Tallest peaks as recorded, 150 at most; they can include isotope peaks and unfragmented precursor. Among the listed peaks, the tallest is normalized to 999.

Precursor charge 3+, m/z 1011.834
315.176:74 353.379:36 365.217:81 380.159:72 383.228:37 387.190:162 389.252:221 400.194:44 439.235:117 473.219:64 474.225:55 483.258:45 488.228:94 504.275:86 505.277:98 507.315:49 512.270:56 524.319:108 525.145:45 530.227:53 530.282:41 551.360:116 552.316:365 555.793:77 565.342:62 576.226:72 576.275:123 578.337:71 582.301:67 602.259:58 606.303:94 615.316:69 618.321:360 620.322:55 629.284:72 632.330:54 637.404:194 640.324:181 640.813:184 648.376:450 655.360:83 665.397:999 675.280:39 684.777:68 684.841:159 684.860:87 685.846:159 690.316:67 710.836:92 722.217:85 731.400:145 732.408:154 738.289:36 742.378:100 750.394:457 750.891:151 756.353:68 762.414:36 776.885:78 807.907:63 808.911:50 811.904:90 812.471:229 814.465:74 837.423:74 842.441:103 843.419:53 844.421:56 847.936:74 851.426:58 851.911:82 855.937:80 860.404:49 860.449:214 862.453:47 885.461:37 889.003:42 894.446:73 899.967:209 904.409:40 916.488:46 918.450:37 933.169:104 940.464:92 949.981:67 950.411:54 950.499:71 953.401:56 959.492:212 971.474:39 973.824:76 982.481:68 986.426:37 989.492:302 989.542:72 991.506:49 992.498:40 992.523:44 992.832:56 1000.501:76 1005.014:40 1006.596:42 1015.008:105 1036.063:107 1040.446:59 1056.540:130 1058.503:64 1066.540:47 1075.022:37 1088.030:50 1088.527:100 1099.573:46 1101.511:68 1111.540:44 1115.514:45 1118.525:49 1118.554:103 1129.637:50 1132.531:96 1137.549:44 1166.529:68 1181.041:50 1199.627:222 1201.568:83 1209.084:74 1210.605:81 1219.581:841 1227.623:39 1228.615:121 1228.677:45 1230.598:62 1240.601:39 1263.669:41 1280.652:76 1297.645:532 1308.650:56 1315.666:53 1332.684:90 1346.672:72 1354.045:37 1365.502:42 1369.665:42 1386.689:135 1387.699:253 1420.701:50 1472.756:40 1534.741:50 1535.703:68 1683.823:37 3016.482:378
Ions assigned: 387.19 internal SALD | 389.25 y3 | 439.24 b4 | 504.28 y4 | 524.32 a5 | 551.36 internal PNLLI | 552.32 b5 | 618.32 y5 | 637.40 a6 | 648.38 b6-NH3 | 665.40 b6 | 731.40 y6 | 812.47 b7 | 842.44 y7-H2O | 843.42 y7-NH3 | 844.42 y7-NH3 isotope | 851.43 y15-NH3^2 | 860.45 y7 | 894.45 y16-H2O^2 | 971.47 y8-H2O | 973.82 y26^3 | 989.49 y8 | 1056.54 b9 | 1101.51 y9-NH3 | 1111.54 y20^2 | 1118.55 y9 | 1201.57 y10-H2O | 1210.61 b11-H2O | 1219.58 y10 | 1228.62 b11 | 1297.65 b12-H2O | 1315.67 b12 | 1332.68 y11 | 1369.67 b13-NH3 | 1386.69 b13 | 1534.74 y13 | 1683.82 b16-H2O
Assignment: NPNLLIFDEATSALDSITEEEINDTIR
Estimated confidence: confident
Share of listed intensity explained: 44%; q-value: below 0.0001; Species: Flavobacterium johnsoniae; Neutral mass: 3032.480 Da; Order taken from the database: P2-L4, D8-E9, A10-T11, D15-S16, T25-R27

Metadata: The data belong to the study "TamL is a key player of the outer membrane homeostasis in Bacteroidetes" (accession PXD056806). The material is from Flavobacterium johnsoniae. Sample conditions: medium: CYE medium. Proteolytic enzyme: trypsin. Run on timsTOF Pro.